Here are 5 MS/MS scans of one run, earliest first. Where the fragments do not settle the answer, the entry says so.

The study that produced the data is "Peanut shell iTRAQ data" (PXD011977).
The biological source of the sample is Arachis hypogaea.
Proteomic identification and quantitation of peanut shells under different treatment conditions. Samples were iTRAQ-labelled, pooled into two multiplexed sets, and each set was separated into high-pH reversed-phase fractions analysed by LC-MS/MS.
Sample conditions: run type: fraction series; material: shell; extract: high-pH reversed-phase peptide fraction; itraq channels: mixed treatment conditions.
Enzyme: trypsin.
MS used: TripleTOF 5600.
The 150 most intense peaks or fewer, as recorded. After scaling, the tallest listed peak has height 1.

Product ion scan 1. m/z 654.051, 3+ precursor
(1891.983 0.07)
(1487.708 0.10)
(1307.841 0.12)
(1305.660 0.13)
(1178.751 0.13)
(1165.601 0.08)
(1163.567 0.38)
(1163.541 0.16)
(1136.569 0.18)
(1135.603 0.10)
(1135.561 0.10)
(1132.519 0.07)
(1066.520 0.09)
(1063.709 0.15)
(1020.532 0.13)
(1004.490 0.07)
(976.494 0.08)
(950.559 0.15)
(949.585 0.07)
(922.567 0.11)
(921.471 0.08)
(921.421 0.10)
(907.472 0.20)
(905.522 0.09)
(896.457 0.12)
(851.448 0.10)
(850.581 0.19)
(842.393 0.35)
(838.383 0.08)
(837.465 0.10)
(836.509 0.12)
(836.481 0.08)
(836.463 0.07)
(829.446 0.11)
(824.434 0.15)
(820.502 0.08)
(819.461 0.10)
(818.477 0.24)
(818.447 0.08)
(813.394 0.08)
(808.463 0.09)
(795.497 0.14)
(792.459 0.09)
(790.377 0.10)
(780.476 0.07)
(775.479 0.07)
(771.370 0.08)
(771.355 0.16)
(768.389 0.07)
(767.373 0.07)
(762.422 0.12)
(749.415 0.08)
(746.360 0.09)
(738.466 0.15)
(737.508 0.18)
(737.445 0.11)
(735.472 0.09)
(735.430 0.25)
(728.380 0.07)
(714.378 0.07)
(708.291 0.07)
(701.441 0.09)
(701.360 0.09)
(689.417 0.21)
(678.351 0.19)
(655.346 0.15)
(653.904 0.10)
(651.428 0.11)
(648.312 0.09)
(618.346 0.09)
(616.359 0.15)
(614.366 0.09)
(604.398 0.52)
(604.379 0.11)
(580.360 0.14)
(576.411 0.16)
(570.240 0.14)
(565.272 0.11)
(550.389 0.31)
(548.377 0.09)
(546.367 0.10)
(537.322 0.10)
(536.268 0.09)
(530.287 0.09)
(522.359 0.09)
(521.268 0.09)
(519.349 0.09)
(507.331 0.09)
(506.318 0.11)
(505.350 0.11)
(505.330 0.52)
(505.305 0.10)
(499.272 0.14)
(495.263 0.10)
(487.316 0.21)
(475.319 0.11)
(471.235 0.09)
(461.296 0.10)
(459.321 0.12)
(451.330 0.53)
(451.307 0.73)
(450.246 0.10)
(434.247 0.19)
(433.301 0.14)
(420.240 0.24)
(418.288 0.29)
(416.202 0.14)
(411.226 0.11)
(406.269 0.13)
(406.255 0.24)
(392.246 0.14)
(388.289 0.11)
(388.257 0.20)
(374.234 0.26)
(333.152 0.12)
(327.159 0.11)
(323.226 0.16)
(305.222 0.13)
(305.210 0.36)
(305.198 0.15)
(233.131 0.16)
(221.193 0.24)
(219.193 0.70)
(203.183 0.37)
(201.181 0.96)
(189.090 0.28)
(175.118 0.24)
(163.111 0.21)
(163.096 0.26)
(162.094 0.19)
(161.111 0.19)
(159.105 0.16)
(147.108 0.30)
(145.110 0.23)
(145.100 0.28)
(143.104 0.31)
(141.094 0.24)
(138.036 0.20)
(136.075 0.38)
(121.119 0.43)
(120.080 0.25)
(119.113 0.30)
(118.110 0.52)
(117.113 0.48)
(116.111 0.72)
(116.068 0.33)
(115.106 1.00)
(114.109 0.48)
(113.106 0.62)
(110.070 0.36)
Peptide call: (+304.21)-TVVMTLSQGSTVK(+304.21) at M+1
Confidence: moderate
Close rivals: (+304.21)-TVVMTLSQ(+0.98)GSTVK(+304.21) (very low)
Marked peaks, taking the likeliest candidate: tag reporter = 113.106, tag reporter = 114.109, tag reporter = 115.106, tag reporter = 116.111, tag reporter = 117.113, tag reporter = 118.110, tag reporter = 119.113, tag reporter = 121.119, intact tag = 305.210, b1 = 406.255, b2-H2O = 487.316, b2 = 505.330, y2 = 550.389, a3 = 576.411, b3 = 604.398, y3 = 651.428, b4 = 735.430, y4 = 738.466, y5 = 795.497, b5-H2O = 818.477, b5 = 836.481, y6-H2O = 905.522, b6 = 949.585

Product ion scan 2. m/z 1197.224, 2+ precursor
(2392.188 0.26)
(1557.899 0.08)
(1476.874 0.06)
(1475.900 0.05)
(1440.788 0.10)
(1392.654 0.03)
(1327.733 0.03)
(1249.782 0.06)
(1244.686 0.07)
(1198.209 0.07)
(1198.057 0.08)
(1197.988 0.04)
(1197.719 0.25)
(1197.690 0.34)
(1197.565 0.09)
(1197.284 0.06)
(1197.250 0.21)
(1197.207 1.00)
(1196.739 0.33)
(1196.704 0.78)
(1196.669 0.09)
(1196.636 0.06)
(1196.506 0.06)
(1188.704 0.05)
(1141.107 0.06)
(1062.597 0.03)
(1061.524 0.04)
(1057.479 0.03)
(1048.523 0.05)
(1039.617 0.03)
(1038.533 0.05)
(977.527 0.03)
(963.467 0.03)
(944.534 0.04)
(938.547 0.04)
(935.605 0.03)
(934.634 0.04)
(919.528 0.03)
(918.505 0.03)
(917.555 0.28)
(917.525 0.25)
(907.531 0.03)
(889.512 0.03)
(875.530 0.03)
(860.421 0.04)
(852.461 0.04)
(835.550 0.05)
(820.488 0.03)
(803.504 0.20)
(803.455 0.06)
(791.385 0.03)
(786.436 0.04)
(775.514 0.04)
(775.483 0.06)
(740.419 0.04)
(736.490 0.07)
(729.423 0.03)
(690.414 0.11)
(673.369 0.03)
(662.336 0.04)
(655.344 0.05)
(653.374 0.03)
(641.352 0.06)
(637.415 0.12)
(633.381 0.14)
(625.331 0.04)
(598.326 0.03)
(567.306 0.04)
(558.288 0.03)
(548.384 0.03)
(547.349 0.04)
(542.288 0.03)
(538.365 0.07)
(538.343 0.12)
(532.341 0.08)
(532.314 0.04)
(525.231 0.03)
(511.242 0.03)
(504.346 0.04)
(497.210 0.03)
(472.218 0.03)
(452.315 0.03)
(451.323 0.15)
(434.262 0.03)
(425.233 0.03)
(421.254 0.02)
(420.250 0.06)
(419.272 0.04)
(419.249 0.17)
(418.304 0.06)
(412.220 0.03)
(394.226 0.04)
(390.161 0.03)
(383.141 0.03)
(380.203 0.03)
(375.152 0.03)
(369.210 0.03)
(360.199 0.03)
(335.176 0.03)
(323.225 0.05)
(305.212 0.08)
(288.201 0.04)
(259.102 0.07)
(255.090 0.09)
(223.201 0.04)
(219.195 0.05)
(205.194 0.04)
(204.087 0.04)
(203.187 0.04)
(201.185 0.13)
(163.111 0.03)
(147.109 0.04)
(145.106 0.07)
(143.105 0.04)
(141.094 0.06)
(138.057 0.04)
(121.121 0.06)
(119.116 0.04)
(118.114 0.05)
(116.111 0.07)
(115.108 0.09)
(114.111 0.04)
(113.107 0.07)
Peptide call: (+304.21)-NITGLNPETTLVVVVSK(+304.21) at M+1
Confidence: very high
Close rivals: none found
Bonds covered: 14 of 16
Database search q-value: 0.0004
Marked peaks: tag reporter = 113.107, tag reporter = 114.111, tag reporter = 115.108, tag reporter = 116.111, tag reporter = 118.114, tag reporter = 119.116, tag reporter = 121.121, intact tag = 305.212, b1 = 419.249, b1+i = 420.250, b1+2i = 421.254, y1 = 451.323, a2 = 504.346, b2 = 532.341, y2 = 538.343, b3 = 633.381, y3 = 637.415, internal PETTLV = 641.352, b4 = 690.414, y4 = 736.490, b5 = 803.504, y5 = 835.550, b6 = 917.525, y6 = 934.634, b9 = 1244.686, y9 = 1249.782, b10-H2O = 1327.733, b11-H2O = 1440.788, y11 = 1475.900, b12 = 1557.899

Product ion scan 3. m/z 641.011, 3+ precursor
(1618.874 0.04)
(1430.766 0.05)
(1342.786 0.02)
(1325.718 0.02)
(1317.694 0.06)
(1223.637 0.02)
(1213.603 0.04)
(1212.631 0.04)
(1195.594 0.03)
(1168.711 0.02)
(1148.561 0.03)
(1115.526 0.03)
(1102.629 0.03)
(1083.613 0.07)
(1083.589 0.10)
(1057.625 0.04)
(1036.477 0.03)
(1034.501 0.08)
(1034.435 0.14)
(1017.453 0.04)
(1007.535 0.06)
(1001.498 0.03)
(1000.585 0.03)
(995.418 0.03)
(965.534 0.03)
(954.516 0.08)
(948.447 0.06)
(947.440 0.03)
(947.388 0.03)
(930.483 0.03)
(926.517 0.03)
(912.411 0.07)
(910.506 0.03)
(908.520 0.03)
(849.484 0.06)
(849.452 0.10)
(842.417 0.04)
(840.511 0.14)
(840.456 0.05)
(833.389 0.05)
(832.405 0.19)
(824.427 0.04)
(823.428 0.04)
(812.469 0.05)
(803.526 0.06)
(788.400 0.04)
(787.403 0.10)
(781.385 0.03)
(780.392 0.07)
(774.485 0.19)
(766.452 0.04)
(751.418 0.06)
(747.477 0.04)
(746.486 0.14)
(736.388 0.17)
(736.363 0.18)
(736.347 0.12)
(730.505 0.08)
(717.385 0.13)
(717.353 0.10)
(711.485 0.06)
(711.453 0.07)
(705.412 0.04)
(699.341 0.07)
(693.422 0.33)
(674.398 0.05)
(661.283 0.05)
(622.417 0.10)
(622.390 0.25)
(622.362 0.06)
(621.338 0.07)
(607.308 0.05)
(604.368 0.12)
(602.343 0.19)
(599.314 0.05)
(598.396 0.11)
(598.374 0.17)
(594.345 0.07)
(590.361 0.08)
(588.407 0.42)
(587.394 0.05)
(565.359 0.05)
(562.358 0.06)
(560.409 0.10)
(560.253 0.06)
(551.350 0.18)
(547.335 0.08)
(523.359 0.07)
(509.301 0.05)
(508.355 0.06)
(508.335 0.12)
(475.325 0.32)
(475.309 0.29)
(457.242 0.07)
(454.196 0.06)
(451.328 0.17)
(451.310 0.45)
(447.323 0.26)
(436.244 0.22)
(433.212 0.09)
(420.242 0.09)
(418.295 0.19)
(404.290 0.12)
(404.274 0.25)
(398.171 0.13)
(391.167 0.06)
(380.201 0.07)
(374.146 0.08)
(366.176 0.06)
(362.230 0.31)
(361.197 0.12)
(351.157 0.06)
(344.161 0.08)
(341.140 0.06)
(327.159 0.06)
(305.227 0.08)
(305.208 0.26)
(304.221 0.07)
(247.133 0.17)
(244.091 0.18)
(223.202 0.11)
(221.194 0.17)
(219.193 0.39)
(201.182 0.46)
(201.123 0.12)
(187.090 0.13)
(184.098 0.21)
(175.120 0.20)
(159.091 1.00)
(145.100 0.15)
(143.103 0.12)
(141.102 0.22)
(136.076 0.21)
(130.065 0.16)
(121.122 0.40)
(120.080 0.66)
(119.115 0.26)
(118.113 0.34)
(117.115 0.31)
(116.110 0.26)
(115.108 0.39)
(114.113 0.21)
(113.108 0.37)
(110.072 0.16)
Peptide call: (+304.21)-GLLWLSDN(+0.98)DQLWR
Confidence: high
Close rivals: none found
Bonds covered: 10 of 12
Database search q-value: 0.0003
Marked peaks: tag reporter = 113.108, tag reporter = 114.113, tag reporter = 115.108, tag reporter = 116.110, tag reporter = 117.115, tag reporter = 118.113, tag reporter = 119.115, tag reporter = 121.122, Imm-W = 159.091, y1 = 175.120, y2 = 361.197, b1 = 362.230, a2 = 447.323, b2 = 475.325, a3 = 560.409, b3 = 588.407, y4 = 602.343, a4 = 746.486, b4 = 774.485, y12^2 = 780.392, y6 = 832.405, y7 = 947.440, y8 = 1034.435

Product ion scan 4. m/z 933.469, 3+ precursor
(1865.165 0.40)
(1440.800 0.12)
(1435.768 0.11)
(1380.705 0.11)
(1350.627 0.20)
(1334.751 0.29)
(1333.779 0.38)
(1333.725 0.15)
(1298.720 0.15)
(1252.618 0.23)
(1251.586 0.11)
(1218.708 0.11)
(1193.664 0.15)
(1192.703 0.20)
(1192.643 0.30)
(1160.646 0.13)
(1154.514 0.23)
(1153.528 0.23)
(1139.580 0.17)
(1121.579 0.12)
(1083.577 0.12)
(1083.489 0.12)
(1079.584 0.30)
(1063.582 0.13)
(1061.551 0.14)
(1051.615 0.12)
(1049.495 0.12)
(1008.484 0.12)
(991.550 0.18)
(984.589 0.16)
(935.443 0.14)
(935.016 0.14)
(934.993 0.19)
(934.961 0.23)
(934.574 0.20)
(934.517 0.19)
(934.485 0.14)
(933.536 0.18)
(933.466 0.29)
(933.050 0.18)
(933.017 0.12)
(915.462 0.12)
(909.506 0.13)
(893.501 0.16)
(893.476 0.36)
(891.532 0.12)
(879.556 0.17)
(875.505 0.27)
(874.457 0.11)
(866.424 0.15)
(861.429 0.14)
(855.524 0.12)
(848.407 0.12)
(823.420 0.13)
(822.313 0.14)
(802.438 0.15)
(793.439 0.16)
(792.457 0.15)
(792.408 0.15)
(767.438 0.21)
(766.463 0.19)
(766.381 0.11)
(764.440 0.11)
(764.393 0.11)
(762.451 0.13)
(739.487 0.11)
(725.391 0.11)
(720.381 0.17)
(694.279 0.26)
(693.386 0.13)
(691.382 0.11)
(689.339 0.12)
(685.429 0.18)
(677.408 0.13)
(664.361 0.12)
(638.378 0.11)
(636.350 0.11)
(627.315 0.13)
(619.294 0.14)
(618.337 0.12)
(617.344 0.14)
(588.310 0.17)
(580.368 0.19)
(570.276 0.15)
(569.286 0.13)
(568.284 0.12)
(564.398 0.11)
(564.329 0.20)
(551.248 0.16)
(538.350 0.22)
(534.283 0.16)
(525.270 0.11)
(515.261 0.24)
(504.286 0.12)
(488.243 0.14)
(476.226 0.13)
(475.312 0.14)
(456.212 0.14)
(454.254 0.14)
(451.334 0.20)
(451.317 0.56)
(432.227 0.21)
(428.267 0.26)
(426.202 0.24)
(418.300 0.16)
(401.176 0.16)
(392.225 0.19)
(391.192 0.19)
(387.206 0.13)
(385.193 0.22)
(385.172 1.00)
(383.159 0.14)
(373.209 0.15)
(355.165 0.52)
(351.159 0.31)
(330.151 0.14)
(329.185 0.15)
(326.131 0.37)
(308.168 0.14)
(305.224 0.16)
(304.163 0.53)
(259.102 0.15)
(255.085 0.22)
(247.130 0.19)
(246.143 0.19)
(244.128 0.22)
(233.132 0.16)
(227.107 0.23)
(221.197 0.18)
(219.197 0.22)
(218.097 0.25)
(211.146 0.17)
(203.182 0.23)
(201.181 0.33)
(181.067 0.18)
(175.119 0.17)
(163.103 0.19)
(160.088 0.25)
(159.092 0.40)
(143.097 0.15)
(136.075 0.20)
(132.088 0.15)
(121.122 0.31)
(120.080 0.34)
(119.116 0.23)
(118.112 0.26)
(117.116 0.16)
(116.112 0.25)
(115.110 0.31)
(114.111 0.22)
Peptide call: (+304.21)-SATLDTWLPEQVAFIQSMGN(+0.98)ER
Confidence: high
Close rivals: none found
Bonds covered: 11 of 21
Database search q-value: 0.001
Marked peaks: tag reporter = 114.111, tag reporter = 115.110, tag reporter = 116.112, tag reporter = 117.116, tag reporter = 118.112, tag reporter = 119.116, tag reporter = 121.122, Imm-W = 159.092, y1 = 175.119, y2 = 304.163, y3-H2O = 401.176, b3 = 564.329, b4 = 677.408, y6 = 694.279, b6 = 893.476, p^3 = 933.466, y8 = 935.443, b7-H2O = 1061.551, b7 = 1079.584, y10 = 1153.528, b8 = 1192.643, y11 = 1252.618

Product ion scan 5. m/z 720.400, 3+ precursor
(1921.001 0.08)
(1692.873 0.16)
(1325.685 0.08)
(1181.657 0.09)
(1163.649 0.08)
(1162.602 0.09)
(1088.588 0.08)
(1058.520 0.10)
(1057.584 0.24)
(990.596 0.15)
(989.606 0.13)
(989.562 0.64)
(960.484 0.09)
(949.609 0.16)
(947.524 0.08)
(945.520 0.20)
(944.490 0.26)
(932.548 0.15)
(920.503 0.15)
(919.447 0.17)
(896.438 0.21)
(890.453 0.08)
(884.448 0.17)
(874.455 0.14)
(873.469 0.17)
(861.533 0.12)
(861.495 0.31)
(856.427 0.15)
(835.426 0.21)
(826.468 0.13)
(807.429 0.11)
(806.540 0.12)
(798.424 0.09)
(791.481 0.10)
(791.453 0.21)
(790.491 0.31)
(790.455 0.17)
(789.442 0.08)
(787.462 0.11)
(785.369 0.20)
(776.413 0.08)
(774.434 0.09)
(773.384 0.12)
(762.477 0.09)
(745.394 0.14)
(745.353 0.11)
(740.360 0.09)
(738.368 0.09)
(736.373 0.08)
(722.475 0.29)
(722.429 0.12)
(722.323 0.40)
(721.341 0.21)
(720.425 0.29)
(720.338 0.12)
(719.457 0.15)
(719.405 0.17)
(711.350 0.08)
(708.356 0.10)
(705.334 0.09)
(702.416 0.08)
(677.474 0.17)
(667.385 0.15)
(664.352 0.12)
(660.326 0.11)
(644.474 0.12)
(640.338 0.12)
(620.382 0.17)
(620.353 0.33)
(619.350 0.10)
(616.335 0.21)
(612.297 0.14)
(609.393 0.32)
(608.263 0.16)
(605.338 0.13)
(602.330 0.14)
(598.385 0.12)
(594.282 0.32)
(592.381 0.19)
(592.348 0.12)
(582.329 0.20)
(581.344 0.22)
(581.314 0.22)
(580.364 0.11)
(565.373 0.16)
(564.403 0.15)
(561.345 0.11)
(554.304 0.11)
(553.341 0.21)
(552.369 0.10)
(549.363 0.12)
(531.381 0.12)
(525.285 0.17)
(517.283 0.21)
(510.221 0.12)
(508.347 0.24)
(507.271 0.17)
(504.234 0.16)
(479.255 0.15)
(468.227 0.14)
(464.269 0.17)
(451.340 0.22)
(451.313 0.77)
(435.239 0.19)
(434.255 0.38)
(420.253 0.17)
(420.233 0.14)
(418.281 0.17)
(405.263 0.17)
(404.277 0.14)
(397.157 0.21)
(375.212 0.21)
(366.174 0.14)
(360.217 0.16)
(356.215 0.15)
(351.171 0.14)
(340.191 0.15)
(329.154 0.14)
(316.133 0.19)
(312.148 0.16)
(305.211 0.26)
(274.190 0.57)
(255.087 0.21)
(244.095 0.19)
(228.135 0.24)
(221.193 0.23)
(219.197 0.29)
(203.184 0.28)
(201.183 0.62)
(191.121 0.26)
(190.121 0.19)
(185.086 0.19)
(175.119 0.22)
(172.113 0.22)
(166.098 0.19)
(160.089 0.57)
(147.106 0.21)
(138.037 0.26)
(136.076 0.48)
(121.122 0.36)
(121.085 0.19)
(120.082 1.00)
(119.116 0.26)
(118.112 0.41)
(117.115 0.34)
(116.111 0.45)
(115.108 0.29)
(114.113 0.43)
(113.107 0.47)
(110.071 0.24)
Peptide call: (+304.21)-DSLVAAAGIIAQEVAGDVR
Confidence: very high
Close rivals: none found
Bonds covered: 14 of 18
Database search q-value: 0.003
Marked peaks: tag reporter = 113.107, tag reporter = 114.113, tag reporter = 115.108, tag reporter = 116.111, tag reporter = 117.115, tag reporter = 118.112, tag reporter = 119.116, tag reporter = 121.122, y1 = 175.119, y2 = 274.190, b1 = 420.233, b2 = 507.271, y5 = 517.283, y12-H2O^2 = 605.338, y6 = 616.335, b3 = 620.353, y7 = 745.394, b5 = 790.455, y8-NH3 = 856.427, b6 = 861.495, b7 = 932.548, y9 = 944.490, b8 = 989.562, y10 = 1057.584